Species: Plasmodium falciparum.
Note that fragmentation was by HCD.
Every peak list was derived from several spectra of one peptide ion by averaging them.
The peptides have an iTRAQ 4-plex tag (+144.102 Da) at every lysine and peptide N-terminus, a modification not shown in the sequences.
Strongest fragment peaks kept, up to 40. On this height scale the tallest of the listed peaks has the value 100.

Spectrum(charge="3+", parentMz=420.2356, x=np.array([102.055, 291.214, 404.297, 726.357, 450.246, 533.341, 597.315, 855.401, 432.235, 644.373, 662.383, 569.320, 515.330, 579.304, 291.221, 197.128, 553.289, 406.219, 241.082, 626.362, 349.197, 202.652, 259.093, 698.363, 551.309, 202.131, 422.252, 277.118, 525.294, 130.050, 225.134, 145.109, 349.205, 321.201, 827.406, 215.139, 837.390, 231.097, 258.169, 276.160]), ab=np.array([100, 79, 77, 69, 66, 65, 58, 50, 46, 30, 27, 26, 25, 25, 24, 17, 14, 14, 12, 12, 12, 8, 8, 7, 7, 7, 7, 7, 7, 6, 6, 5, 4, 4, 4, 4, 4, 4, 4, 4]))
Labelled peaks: 102.055 (imm. E), 145.109 (tag ion), 202.131 (b1), 202.652 (y2 2+), 231.097 (int. EE-CO), 241.082 (int. EE-H2O), 258.169 (y3-H2O 2+), 259.093 (int. EE), 277.118 (int. FE), 291.214 (y1), 321.201 (a2), 349.197 (b2), 404.297 (y2), 422.252 (a3), 432.235 (b3-H2O), 450.246 (b3), 515.330 (y3-H2O), 533.341 (y3), 569.320 (a4), 579.304 (b4-H2O), 597.315 (b4), 644.373 (y4-H2O), 662.383 (y4), 698.363 (a5), 726.357 (b5), 827.406 (a6), 837.390 (b6-H2O), 855.401 (b6)
Top candidate: GFTFEELK
Match confidence: 99%
Modified residues: only the fixed ones | Molecular formula: C54[13C]6H91N11[15N]2O16 | Matched intensity: 87% | Backbone bonds with an ion: 7 of 7 | Order not shown by the fragments: none